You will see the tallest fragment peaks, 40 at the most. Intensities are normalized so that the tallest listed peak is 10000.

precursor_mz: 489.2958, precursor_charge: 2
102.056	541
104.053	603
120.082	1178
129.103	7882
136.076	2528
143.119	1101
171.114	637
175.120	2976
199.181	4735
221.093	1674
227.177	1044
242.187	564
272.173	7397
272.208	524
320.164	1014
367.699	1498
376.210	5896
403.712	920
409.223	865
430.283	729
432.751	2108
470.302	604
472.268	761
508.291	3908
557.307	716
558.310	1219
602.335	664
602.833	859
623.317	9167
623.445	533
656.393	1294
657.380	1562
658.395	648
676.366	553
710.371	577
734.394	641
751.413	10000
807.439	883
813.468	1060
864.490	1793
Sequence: LLKDVSFR
Match confidence: secure
Formula: C45H76N12O12
Theoretical neutral mass: 976.5706 Da
Mass error: +6.6 ppm
Intensity explained: 58%
Backbone bonds with an ion: 7 of 7
Precursor neutral mass: 976.577 Da
Specificity: one end was not made by the enzyme
Order not fixed by the main ion series: none
Interpreted peaks:
102.056	541 (none)
104.053	603 (none)
120.082	1178 (imm F)
129.103	7882 (none)
136.076	2528 (none)
143.119	1101 (none)
171.114	637 (none)
175.120	2976 (y1)
199.181	4735 (a2)
221.093	1674 (none)
227.177	1044 (b2)
242.187	564 (LK internal)
272.173	7397 (none)
272.208	524 (none)
320.164	1014 (none)
367.699	1498 (y6-NH3^2+)
376.210	5896 (y6^2+)
403.712	920 (none)
409.223	865 (y3)
430.283	729 (none)
432.751	2108 (y7^2+)
470.302	604 (b4)
472.268	761 (none)
508.291	3908 (y4)
557.307	716 (none)
558.310	1219 (none)
602.335	664 (none)
602.833	859 (none)
623.317	9167 (y5)
623.445	533 (none)
656.393	1294 (b6)
657.380	1562 (none)
658.395	648 (none)
676.366	553 (none)
710.371	577 (none)
734.394	641 (y6-NH3)
751.413	10000 (y6)
807.439	883 (none)
813.468	1060 (none)
864.490	1793 (y7)

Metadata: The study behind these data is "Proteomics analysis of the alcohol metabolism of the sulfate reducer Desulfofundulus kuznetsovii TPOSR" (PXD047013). Source organism: Desulfofundulus sp. TPOSR. Conditions of this sample: strain: TPOSR (DSM 110707); genome: GCF_011393055.1; material: cells; treatment: lactate (20 mM) as electron donor; time: mid-exponential phase. Digestion of the proteins employed trypsin. Instrument: Orbitrap Exploris 480; fragmentation: HCD.